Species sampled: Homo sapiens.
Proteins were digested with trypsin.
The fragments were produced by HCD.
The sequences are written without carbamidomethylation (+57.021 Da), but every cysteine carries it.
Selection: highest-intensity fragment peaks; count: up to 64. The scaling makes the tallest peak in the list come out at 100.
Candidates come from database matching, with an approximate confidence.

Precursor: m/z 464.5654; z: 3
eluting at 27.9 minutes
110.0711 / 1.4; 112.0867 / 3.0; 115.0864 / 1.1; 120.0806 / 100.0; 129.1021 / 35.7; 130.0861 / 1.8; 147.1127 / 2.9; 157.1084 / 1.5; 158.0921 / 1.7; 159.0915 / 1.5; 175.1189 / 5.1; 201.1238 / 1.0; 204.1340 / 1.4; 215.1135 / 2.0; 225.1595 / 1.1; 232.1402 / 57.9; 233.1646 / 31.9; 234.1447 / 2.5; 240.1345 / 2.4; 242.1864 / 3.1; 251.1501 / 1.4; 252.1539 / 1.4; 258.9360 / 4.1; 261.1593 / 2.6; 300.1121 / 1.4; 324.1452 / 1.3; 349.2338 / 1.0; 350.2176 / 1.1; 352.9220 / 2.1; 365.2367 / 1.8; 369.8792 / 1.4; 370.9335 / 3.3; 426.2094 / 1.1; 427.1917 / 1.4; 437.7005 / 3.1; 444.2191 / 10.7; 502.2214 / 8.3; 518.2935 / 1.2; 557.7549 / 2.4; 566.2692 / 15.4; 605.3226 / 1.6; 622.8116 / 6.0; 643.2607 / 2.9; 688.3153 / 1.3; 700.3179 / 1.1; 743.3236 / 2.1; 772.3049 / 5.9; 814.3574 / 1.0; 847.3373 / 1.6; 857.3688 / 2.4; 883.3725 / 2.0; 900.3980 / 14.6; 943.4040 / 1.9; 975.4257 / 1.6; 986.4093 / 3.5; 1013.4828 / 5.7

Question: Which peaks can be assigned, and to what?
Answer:
y1	175.1189
y2	232.1402
y4	444.2191
y7^2+	437.7005
y8^2+	502.2214
y9^2+	566.2692
y10^2+	622.8116
b2	261.1593
b4	518.2935
y1-H2O	157.1084
y1-NH3	158.0921
y2-NH3	215.1135
y4-H2O	426.2094
y4-NH3	427.1917
y6-NH3	743.3236
y7-NH3	857.3688
y8-NH3	986.4093
y9-NH3^2+	557.7549
a2	233.1646
internal LK	242.1864
imm(R-NH3)	112.0867
imm(F)	120.0806

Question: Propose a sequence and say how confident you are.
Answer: FLKENCRPDGR
How sure: 99%
Lower-ranked matches: -

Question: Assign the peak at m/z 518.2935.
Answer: What appears at m/z 518.2935 is b4, namely the first 4 residues (FLKE), charge 1+.

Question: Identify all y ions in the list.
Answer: y1, y2, y4, y7, y8, y9 and y10.

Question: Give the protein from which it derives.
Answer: Exosome complex component RRP43 (EXOSC8, Q96B26), residues 17 to 27.